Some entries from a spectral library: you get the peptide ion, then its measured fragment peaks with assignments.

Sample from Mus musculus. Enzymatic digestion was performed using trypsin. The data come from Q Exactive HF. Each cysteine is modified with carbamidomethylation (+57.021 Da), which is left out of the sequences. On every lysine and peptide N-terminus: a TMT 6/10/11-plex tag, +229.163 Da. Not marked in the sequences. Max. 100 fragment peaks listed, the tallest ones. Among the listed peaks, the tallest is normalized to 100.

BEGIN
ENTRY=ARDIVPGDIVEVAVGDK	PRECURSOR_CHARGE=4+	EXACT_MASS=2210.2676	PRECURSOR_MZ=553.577
ProductMz    INTENSITY    label
======================================
1394.783     1.7          b11
1166.677     6.6          b9
1053.592     20.3         b8
1052.587     1.5
1036.561     1.7          b8-NH3
810.405      1.1
784.491      8.4          b5
767.465      2.7          b5-NH3
756.494      3.1          a5
718.431      5.5          y5
714.425      1.2
697.897      31.2         b11 2+
697.398      2.0
685.421      1.8          b4
683.898      3.2
647.394      11.3         y4
633.376      25.2         b10 2+
632.876      2.1
619.378      4.0
611.304      1.3          int(PGDIVE)
601.339      2.4
595.293      1.4
583.841      40.8         b9 2+
583.344      2.2
572.337      1.8          b3
569.842      2.0
548.325      43.9         y3
547.322      2.5
527.299      100.0        b8 2+
526.798      5.1
492.267      1.4
491.304      12.4         y2
478.297      1.6
469.787      1.3          b7 2+
463.308      3.5
442.251      1.2
441.275      1.9          b6 2+
423.171      1.9
392.748      4.9          b5 2+
387.179      1.1
383.192      1.7          int(PGDI)
378.750      3.5
376.276      25.7         y1
375.274      1.2
355.198      1.7
347.164      1.6
286.672      3.2          b3 2+
272.173      2.0
270.109      4.4          int(PGD)
230.171      15.2         tag ion
229.119      4.2          int(DI)
202.181      2.0
201.124      3.1          int(DI-CO)
183.113      1.5
171.113      2.2          int(VA)
157.097      1.4          int(VG)
143.118      4.6          int(VA-CO)
133.086      1.8
120.081      2.3
110.072      1.1
102.056      7.0          imm(E)
END
Probability correct: 99%

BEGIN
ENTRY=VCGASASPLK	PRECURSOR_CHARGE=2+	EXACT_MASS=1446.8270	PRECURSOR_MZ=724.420
ProductMz    INTENSITY    label
======================================
1293.715     7.5
1292.860     1.6
1290.706     8.9
1289.845     2.7
1289.695     3.4
1218.666     1.0
1119.604     7.6          y9
1072.568     2.5          b9
1059.515     1.9
1044.570     2.1          a9
959.579      3.5          y8
902.555      1.0          y7
862.431      15.7         b7
844.421      3.8          b7-H2O
834.435      3.3          a7
831.516      4.8          y6
801.431      1.0
775.399      12.6         b6
757.388      2.0          b6-H2O
747.404      3.2          a6
744.484      3.1          y5
715.415      1.9          precursor-H2O 2+
704.361      13.2         b5
696.405      2.7
686.348      2.1          b5-H2O
676.367      4.7          a5
673.447      10.2         y4
673.377      2.2
617.329      8.4          b4
589.334      5.8          a4
586.414      25.2         y3
560.290      2.4
546.293      6.9          b3
532.293      1.9
489.360      2.8          y2
489.271      6.8          b2
473.258      2.2
464.283      2.8
461.275      3.6          a2
432.296      2.1
428.311      4.4
400.311      2.1
400.276      1.9
390.201      1.9
388.241      1.5
376.276      29.1         y1
358.118      1.1
345.198      2.9
343.255      3.3
329.239      21.3         b1
317.202      2.0
315.260      2.6
313.245      1.9
301.244      23.1         a1
301.207      1.0
289.097      2.7          int(CGA)
273.213      2.3
248.181      2.7
230.170      100.0        tag ion
229.186      1.0
229.167      2.9
229.130      2.1
219.147      1.1
188.160      6.6
186.154      5.1
176.160      6.0
175.157      1.0
175.119      7.1
173.150      5.7
158.136      2.1
158.093      1.9
120.081      2.1
115.087      1.1
112.087      1.9
110.072      5.6
100.088      2.0
END
Probability correct: 90%

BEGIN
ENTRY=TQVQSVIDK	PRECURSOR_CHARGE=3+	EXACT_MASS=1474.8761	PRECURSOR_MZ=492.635
ProductMz    INTENSITY    label
======================================
1008.528     2.7
871.474      45.2
843.481      5.4
790.487      5.5          y5
773.436      15.5         b5
755.427      23.8         b5-H2O
745.442      5.0          a5
742.432      18.4
714.434      3.0
703.454      3.4          y4
686.405      20.3         b4
658.410      4.9          a4
654.845      2.7
654.345      2.6
618.826      10.2
613.388      9.4
604.388      37.2         y3
603.385      2.3
575.372      4.8
560.372      4.2
558.346      36.3         b3
554.304      7.6
542.351      12.2
541.318      2.5          b3-NH3
530.351      17.3         a3
514.358      2.2
513.329      2.3
504.770      36.1
490.773      10.5
490.300      2.3
481.765      2.7
471.314      11.5
459.277      84.3         b2
458.271      4.2
446.329      10.2
446.246      3.6
441.266      6.9          b2-H2O
431.282      7.7          a2
429.302      2.2
415.251      4.6
396.151      1.9
386.260      4.7
378.217      6.6
378.141      2.5
376.276      56.4         y1
375.294      9.6
369.707      2.3
366.177      2.7
360.281      4.4
348.245      7.6
348.167      2.3
345.197      2.4
343.254      9.4
331.253      1.7
331.218      18.4         b1
330.270      5.3
315.259      4.0
313.244      4.8
313.208      2.2
303.222      4.7          a1
302.586      2.9
297.156      2.6
288.204      5.1
287.191      2.6
267.109      5.4
257.166      3.7
252.134      2.5
249.098      3.0
248.160      2.3
230.171      100.0        tag ion
230.142      2.5
230.077      2.2
229.167      3.5
229.119      2.0
224.139      2.3
221.104      2.8
216.145      3.7
209.140      2.3
199.072      3.1
198.088      10.1
188.160      6.2
186.153      4.1
185.165      2.4
183.113      2.4
181.061      4.5
176.160      4.1
175.119      4.4
173.150      2.2
171.077      2.0
169.061      2.1
159.113      6.1
158.092      4.0
157.126      2.6
153.066      2.4
141.102      2.3
141.066      2.1
120.081      7.2
110.072      70.2
102.056      7.6
101.072      11.6         imm(Q)
END
Probability correct: 99%

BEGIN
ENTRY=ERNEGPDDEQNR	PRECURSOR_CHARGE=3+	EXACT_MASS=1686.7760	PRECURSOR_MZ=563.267
ProductMz    INTENSITY    label
======================================
972.502      3.5
970.481      11.4
969.481      11.0
951.466      5.8
930.395      11.5         y8
923.469      25.7
913.370      4.6          y8-NH3
912.455      97.3
880.425      17.6
873.377      11.6         y7
852.432      9.9
823.409      4.9
799.407      27.5
798.398      9.3          b5-NH3
795.414      14.2
776.321      14.5         y6
752.368      9.2
742.383      26.1
741.374      4.1          b4-NH3
725.364      5.9
724.374      11.8
682.352      4.5
661.292      21.3         y5
651.326      3.6
645.334      54.6
644.809      4.1
628.307      4.4
622.293      4.0
612.332      10.3         b3-NH3
596.337      19.1
585.304      4.3
571.768      40.3         b8 2+
554.786      4.0
546.263      24.0         y4
532.286      14.0
526.270      11.4
521.238      4.0
514.256      25.5         b7 2+
498.289      13.7         b2-NH3
473.294      4.4
456.733      14.5
452.253      5.9
448.261      5.5
431.247      3.8
430.252      14.7
426.268      5.2
417.220      10.5         y3
402.256      9.0
401.272      4.1
379.705      11.3         b4 2+
376.277      5.6
374.216      3.9
371.696      70.1
365.707      9.9
359.213      8.8          b1
357.190      5.6
338.183      3.7
331.218      4.4          a1
323.170      3.8
301.208      16.5
301.187      5.1
289.163      3.9          y2
286.153      12.0
285.659      4.2
273.213      5.4
272.138      3.9          y2-NH3
268.130      10.6
253.094      9.8
245.077      3.8
230.171      45.9         tag ion
229.130      5.4
215.366      9.5
214.130      42.1
213.088      3.7
212.104      4.4
209.103      3.6
208.109      4.4
197.114      3.9
197.104      100.0
197.093      9.3
185.093      3.5
181.062      3.8
176.160      5.4
175.119      91.6         y1
172.108      5.3
171.077      24.7
158.093      43.0         y1-NH3
155.082      21.2
143.082      6.1
140.082      10.2
138.067      10.2
136.076      4.3
116.071      18.1
115.087      23.0
114.067      3.7
113.071      10.6
112.088      33.5         imm(R-NH3)
110.072      32.3
102.056      16.1         imm(E)
101.072      4.9          imm(Q)
END
Probability correct: 99%